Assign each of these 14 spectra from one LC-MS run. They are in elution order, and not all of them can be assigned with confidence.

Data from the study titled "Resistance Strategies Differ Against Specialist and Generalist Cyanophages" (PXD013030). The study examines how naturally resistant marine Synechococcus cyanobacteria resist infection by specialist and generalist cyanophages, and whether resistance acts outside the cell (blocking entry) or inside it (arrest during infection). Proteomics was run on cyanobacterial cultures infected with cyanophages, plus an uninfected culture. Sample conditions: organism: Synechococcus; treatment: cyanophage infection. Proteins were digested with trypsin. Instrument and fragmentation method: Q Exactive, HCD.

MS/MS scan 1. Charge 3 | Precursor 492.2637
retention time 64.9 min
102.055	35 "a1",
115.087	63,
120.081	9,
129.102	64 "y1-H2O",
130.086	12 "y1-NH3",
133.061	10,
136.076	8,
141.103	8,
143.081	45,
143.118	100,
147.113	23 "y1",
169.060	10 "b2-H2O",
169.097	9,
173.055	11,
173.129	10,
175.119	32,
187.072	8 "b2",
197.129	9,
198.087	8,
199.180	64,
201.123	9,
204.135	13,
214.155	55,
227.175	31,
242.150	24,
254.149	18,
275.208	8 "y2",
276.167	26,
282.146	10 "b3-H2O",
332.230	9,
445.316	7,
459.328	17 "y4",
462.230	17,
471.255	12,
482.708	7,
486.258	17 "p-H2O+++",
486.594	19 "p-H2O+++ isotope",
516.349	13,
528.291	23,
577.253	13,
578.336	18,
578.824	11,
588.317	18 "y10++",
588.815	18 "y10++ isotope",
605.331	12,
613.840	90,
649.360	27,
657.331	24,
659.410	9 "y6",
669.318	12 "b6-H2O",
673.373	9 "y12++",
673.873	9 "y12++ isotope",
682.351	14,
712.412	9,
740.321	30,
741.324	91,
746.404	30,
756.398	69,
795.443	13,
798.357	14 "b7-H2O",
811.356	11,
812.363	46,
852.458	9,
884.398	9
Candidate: EGISKD[+57.0215]EAEALKK
Certainty: 15%
Also possible: EGISK[+57.0215]DEAEALKK (confidence 15%); EGISKDE[+57.0215]AEALKK (confidence 5%)
Localization is not certain.

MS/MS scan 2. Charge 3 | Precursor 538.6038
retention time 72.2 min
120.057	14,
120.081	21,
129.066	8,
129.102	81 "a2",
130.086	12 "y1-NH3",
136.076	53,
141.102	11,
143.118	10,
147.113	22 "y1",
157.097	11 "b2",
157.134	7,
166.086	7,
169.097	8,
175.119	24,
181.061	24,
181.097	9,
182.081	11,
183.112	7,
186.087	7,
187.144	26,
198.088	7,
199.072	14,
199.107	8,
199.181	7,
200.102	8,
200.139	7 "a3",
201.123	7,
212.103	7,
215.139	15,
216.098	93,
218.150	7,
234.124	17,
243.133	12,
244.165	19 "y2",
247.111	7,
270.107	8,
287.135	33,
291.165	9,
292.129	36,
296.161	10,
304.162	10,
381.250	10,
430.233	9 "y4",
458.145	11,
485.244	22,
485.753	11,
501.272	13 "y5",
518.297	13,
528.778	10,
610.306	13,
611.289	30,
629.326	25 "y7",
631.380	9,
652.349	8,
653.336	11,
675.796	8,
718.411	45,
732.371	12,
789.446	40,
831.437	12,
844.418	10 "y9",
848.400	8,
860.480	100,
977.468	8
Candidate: GVANAQVESQGAADAPK at M+1
Certainty: 90%
Theoretical neutral mass: 1611.7853 Da
Cleavages seen: 7 of 16
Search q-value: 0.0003

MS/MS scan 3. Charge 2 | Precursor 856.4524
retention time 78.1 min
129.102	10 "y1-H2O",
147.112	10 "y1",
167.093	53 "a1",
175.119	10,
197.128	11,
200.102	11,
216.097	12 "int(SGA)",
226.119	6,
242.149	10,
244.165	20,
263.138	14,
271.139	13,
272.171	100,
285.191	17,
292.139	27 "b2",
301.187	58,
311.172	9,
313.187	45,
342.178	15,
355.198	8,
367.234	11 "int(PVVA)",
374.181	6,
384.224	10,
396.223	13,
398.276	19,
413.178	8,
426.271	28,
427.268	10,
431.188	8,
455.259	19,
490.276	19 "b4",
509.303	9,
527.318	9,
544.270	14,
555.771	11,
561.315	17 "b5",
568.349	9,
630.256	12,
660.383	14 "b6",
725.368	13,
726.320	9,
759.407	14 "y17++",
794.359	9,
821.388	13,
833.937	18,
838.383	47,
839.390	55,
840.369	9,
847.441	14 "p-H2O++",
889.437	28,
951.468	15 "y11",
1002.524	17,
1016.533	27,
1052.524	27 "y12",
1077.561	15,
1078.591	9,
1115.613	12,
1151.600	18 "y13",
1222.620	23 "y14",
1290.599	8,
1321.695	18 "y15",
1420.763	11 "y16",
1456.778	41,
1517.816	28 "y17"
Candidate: H[+57.0215]PVVAVTGSSGAGTSTVK
Certainty: 25%
Also possible: [+57.0215]-HPVVAVTGSSGAGTSTVK (confidence 15%)
Localization is not certain.

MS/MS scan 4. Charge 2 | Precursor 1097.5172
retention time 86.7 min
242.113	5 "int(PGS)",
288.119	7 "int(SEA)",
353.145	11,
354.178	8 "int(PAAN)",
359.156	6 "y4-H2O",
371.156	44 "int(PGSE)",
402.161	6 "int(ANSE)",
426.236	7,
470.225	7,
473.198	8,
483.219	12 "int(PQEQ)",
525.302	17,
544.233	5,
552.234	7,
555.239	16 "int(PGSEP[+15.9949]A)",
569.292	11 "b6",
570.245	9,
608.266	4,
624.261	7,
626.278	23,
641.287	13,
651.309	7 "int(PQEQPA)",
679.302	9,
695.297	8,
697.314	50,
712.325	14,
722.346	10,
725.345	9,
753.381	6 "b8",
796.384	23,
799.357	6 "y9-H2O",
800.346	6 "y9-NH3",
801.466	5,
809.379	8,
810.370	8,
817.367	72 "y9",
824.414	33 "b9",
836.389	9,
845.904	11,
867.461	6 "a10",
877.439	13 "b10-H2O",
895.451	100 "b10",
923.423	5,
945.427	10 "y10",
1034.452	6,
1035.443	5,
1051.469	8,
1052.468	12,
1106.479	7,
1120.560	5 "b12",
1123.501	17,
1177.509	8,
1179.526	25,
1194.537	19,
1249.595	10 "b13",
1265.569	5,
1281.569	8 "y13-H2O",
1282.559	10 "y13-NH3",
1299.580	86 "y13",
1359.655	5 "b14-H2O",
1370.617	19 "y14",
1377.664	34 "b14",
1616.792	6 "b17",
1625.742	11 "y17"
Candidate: VVPGSEP[+15.9949]AAAPQEQPAANSEAAS
Certainty: 30%
Also possible: VVP[+15.9949]GSEPAAAPQEQPAANSEAAS (confidence 5%)
Localization is not certain.

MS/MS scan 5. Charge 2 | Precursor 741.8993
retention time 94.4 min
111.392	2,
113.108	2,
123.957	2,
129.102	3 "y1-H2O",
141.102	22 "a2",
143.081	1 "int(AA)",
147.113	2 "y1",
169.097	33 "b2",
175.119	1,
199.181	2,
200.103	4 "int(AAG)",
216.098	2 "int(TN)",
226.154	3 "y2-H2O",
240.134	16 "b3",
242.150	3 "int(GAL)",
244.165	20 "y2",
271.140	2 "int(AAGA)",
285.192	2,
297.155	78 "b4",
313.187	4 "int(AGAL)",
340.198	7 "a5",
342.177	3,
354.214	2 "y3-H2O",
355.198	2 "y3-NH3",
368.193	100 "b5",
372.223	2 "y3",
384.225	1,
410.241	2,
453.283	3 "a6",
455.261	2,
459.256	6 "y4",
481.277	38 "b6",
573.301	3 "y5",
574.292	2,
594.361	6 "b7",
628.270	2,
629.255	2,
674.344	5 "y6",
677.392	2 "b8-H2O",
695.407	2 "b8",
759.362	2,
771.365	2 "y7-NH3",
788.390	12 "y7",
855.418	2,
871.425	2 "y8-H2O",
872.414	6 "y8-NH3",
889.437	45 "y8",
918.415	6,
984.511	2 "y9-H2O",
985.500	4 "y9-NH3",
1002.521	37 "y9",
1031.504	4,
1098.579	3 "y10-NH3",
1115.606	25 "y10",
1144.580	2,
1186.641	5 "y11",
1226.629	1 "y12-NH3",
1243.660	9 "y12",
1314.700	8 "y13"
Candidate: [+26.0157]-AAAGALITNTNSQPK
Certainty: 90%
Theoretical neutral mass: 1481.7838 Da
Error: +0.2 ppm
Cleavages seen: 13 of 14
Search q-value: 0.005

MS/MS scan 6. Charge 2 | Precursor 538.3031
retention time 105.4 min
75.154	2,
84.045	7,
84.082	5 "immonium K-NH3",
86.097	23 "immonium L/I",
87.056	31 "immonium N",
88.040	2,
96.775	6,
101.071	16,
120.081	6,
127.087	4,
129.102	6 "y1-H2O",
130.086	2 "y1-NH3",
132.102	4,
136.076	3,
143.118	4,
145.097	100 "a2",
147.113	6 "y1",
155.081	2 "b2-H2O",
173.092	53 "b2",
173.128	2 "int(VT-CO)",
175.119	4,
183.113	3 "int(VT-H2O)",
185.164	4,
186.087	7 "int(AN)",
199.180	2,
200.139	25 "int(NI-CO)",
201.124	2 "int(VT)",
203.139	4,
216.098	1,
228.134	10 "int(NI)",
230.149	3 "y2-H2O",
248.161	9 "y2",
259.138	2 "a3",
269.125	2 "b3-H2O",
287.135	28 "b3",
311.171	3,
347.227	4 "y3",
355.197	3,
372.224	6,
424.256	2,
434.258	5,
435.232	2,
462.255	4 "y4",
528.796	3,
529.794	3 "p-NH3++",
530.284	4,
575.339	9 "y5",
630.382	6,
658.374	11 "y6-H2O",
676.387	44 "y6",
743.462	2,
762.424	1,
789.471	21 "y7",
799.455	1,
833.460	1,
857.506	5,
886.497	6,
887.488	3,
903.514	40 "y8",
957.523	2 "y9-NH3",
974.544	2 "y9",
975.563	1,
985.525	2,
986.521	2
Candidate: TANITLS[+27.9949]VTK
Certainty: 90%
Theoretical neutral mass: 1074.5921 Da
Error: -0.4 ppm
Cleavages seen: 9 of 9
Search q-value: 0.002

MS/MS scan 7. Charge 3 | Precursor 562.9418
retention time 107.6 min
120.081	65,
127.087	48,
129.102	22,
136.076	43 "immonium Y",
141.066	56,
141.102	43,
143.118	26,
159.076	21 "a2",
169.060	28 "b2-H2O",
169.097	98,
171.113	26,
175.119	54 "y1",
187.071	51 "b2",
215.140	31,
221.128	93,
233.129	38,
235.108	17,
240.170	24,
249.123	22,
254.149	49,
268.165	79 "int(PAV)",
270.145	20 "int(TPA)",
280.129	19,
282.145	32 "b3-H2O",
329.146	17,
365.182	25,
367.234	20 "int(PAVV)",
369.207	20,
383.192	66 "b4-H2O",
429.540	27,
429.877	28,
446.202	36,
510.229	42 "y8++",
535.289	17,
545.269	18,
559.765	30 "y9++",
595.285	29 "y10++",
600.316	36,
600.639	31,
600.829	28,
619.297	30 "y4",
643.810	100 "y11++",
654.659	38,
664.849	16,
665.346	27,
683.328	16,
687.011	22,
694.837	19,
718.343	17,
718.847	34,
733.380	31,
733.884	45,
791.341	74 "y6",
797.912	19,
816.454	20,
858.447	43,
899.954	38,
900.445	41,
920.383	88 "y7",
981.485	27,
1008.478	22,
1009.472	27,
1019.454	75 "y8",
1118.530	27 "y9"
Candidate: EGITPAVVEGDSYH[+57.0215]R
Certainty: 75%

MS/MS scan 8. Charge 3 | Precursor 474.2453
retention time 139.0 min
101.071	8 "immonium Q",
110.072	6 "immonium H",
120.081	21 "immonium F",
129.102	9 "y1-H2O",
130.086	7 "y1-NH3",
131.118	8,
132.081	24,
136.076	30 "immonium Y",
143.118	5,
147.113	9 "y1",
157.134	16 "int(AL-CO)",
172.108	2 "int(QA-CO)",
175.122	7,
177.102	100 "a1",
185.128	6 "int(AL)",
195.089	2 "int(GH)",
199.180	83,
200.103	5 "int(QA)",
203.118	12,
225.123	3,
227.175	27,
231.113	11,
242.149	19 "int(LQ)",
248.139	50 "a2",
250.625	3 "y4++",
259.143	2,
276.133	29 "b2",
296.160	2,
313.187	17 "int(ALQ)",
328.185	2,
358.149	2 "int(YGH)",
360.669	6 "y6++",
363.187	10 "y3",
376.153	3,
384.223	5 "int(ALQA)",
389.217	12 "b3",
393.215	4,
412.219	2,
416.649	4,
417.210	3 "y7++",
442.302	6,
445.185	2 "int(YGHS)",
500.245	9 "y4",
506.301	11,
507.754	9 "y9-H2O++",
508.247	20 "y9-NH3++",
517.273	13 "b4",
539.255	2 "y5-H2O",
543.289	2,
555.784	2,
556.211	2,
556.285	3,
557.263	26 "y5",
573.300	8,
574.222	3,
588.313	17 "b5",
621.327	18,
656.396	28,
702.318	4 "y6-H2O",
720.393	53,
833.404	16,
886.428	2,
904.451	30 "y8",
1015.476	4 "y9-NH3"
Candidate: [+57.0215]-FALQALYGHSEK
Certainty: 75%

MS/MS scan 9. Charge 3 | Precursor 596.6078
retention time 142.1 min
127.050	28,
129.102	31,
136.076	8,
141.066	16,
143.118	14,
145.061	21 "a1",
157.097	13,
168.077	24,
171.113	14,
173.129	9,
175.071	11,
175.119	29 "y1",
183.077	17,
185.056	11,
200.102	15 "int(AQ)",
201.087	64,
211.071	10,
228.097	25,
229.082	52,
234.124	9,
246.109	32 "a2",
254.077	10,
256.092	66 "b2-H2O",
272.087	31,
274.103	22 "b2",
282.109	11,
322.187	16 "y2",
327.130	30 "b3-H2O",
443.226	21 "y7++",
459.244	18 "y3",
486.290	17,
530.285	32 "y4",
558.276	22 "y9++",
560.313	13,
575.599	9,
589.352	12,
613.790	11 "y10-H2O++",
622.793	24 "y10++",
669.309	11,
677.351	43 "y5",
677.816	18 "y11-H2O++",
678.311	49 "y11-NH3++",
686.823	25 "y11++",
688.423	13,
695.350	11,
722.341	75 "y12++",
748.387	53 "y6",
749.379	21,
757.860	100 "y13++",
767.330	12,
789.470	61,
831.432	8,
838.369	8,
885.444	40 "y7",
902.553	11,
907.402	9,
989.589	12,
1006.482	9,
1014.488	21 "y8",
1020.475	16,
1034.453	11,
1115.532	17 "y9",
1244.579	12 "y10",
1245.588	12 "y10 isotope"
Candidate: [+57.0215]-DTAAQETEHAFAHFR
Certainty: 50%
Also possible: D[+57.0215]TAAQETEHAFAHFR (confidence 20%)
Localization is not certain.

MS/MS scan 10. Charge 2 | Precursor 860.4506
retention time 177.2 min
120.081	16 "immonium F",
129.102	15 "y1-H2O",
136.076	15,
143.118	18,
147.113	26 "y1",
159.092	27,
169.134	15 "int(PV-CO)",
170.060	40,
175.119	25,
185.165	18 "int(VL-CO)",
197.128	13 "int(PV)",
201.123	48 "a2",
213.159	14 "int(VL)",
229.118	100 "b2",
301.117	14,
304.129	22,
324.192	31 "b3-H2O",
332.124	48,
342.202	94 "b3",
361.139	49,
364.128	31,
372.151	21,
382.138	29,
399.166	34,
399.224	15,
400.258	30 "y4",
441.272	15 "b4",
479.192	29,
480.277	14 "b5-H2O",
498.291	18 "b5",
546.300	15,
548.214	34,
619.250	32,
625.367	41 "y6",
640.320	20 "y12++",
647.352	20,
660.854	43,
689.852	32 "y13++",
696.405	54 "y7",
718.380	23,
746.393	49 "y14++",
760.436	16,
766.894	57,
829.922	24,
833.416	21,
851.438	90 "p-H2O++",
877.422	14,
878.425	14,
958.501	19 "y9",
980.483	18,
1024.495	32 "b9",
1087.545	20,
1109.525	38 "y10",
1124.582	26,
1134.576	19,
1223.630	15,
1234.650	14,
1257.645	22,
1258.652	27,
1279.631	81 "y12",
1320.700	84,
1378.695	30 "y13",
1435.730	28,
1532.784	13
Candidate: EVLVGIEFDAPQGPVK plus a sodium ion in place of a proton (+21.982 Da), site not determined
Certainty: 90%

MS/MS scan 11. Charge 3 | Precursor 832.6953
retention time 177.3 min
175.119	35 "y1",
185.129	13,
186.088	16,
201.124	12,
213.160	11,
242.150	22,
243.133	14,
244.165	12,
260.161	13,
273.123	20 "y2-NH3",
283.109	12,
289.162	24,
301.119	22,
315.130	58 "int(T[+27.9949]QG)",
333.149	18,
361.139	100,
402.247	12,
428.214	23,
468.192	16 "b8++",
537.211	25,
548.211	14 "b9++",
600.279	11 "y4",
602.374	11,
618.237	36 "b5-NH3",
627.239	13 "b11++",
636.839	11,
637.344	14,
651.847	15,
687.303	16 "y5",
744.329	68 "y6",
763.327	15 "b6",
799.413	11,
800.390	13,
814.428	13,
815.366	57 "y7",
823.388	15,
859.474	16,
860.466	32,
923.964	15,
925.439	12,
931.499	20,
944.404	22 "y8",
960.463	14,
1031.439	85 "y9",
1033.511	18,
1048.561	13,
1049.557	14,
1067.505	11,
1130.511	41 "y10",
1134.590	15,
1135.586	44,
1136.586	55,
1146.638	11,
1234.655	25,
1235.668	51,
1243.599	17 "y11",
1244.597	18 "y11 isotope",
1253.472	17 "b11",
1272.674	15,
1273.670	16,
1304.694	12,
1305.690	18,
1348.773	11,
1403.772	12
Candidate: KM[+15.9949]ETT[+27.9949]QGDC[+57.0215]SALVSEAGSYFDR
Certainty: 25%
Also possible: KM[+15.9949]ET[+27.9949]TQGDC[+57.0215]SALVSEAGSYFDR (confidence 25%); K[+27.9949]M[+15.9949]ETTQGDC[+57.0215]SALVSEAGSYFDR (confidence 20%); [+27.9949]-KM[+15.9949]ETTQGDC[+57.0215]SALVSEAGSYFDR (confidence 20%)
Localization is not certain.

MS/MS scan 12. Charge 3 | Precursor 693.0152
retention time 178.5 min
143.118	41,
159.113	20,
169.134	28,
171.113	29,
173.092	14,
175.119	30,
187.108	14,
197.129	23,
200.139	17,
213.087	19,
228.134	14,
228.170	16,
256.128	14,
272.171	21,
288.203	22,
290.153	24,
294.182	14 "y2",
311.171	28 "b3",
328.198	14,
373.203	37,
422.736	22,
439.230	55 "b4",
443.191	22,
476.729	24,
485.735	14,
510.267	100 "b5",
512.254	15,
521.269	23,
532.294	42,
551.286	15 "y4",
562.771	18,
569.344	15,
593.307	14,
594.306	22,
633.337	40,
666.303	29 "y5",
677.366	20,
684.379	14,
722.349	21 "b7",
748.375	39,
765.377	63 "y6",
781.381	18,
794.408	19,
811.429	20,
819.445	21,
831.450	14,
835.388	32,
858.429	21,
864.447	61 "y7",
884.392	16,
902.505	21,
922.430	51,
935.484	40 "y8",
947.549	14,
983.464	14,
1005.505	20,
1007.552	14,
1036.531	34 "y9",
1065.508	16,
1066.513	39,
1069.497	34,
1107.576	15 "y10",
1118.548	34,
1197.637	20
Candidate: [+26.0157]-VGQQAPDFTATAVVDQEFK
Certainty: 90%
Theoretical neutral mass: 2076.0164 Da
Error: +3.6 ppm
Cleavages seen: 12 of 18
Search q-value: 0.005

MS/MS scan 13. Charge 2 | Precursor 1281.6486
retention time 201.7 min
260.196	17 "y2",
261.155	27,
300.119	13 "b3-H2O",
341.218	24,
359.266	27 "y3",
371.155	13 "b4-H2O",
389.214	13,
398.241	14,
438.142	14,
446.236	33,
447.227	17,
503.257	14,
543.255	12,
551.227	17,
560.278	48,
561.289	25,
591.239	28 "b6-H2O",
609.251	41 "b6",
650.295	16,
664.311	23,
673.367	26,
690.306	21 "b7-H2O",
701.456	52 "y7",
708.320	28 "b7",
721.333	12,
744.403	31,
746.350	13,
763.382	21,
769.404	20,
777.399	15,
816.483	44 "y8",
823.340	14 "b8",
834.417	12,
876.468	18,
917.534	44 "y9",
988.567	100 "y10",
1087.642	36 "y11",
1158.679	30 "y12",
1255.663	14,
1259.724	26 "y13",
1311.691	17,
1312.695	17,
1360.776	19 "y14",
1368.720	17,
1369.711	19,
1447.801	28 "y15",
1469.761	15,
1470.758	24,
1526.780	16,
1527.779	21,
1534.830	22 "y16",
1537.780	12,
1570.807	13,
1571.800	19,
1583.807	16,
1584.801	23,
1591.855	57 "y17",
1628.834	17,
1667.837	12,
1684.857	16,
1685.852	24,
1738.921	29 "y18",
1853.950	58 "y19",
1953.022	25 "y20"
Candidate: DTTAGYVDFGSSTTAVATN[+0.9840]GATIVLK at M+1
Certainty: 90%
Theoretical neutral mass: 2560.2544 Da
Cleavages seen: 16 of 25

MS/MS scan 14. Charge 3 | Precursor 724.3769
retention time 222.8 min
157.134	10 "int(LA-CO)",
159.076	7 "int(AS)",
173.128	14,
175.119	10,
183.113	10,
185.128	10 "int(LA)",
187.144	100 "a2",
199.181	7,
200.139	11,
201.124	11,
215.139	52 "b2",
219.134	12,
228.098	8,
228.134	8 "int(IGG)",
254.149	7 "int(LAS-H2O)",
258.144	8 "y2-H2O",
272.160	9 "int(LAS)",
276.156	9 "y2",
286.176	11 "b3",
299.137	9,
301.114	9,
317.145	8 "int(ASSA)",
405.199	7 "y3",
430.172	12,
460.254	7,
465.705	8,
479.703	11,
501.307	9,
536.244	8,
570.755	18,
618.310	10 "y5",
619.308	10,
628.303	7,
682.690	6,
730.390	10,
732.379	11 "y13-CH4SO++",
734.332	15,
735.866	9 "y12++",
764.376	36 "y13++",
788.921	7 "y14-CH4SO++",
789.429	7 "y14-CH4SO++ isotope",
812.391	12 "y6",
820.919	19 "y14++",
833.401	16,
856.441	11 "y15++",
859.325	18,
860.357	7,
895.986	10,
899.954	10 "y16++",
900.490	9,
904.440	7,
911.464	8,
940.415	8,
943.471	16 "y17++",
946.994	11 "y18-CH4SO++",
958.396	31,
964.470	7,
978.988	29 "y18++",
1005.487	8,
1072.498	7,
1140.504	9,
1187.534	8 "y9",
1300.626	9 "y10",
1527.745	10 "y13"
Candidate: TLASSAIGGILDM[+15.9949]IH[+57.0215]NVEEK
Certainty: 40%